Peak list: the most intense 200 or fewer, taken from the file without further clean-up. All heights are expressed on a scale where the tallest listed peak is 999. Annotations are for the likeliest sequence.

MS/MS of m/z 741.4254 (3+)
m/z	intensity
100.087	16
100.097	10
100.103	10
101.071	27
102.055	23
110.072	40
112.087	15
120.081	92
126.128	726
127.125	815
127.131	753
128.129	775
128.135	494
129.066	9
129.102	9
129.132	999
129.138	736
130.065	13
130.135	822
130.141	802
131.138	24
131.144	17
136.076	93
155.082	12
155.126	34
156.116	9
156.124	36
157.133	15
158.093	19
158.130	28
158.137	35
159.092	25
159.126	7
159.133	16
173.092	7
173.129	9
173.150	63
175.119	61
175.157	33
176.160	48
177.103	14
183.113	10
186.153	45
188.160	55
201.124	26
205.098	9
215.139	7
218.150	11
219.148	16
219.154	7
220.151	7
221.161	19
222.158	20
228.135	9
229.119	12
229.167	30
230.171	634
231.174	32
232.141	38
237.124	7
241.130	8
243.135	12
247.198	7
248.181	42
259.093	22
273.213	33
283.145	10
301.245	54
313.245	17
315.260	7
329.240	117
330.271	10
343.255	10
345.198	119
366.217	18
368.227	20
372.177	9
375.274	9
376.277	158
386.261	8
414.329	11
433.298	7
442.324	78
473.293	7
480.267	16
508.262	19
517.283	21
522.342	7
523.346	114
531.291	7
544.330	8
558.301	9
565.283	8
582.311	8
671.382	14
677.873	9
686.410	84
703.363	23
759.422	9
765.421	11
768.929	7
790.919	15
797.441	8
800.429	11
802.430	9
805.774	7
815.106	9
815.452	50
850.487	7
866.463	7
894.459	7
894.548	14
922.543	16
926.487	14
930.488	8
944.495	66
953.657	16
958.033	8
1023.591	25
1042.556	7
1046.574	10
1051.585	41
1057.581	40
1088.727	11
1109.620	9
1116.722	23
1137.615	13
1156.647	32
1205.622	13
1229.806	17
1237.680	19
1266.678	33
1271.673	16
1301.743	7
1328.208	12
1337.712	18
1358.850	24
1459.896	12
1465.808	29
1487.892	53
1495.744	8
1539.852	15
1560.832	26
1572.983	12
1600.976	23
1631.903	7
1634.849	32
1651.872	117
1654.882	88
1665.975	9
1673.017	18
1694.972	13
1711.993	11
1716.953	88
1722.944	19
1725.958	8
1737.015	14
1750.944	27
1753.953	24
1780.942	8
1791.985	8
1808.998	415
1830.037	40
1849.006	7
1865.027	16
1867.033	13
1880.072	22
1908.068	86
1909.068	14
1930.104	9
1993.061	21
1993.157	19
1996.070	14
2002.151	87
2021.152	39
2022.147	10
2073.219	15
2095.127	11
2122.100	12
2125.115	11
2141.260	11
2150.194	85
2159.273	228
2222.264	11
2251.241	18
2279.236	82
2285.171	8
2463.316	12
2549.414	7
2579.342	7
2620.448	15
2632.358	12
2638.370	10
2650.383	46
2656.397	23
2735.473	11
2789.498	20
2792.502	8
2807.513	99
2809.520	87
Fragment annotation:
101.071,immonium Q
102.055,immonium E
112.087,immonium R-NH3
126.128,reporter ion
127.125,reporter ion
127.131,reporter ion
128.129,reporter ion
128.135,reporter ion
129.132,reporter ion
129.138,reporter ion
130.135,reporter ion
130.141,reporter ion
131.138,reporter ion
131.144,reporter ion
136.076,immonium Y
158.093,y1-NH3
175.119,y1
230.171,tag ion
231.174,tag ion 13C
301.245,a1
329.240,b1
414.329,a2
442.324,b2
558.301,y5-CH4SO
671.382,y6-CH4SO
800.429,y7-CH4SO
953.657,b5
1042.556,y9-CH4SO
1088.727,a6
1116.722,b6
1205.622,y10-CH4SO
1229.806,b7
1358.850,b8
1459.896,a9
1487.892,b9
1572.983,a10
1600.976,b10
1716.953,y13-CH4SO
1780.942,y13
1830.037,y14-CH4SO
2222.264,prec
Shortlist:
#1 [+229.1629]-VLPGK[+229.1629]YLEEIATQM[+15.9949]R | 0.90
Mods: a TMT 6/10/11-plex tag on the N-terminus, a TMT 6/10/11-plex tag on K5 and oxidation on M14 | Formula: C94[13C]8H170N22[15N]2O28S | Theoretical neutral mass: 2221.2546 Da | Precursor error: -0.1 ppm | Matched intensity: 66% | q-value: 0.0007 | Species: Homo sapiens

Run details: The sample material stems from Homo sapiens. The sample: strain: iPSC line with NKX2-1 GFP and SFTPC tdTomato reporters; material: iPSC-derived alveolar epithelial type 2 cells; genotype: doxycycline-inducible KRAS G12D in AAVS1; extract: whole proteome; tmt mix: doxycycline vs vehicle. Protein cleavage by trypsin. The instrument in this experiment was Q Exactive HF-X. These are deconvoluted peaks, so an ion of higher charge, the precursor included, can appear at its 1+ m/z.